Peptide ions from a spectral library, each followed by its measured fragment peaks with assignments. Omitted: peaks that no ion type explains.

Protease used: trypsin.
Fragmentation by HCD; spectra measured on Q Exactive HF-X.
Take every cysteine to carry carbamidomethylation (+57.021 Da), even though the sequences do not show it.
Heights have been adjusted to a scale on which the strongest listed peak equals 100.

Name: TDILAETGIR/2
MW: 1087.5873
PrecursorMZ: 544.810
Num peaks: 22
102.057 6 immonium E
143.120 4 int GI-CO
171.115 7 int GI
175.121 12 y1
185.131 4 int LA
189.089 21 a2
199.183 17 int IL-CO
201.126 31 int DI-CO
217.085 49 b2
227.178 10 int IL
229.121 19 int DI
302.175 5 a3
312.159 3 b3-H2O
330.170 41 b3
345.228 5 y3
401.211 4 int ETGI
443.256 3 b4
446.278 23 y4
575.323 29 y5
646.361 100 y6
759.446 82 y7
872.532 22 y8
Match confidence: 0.99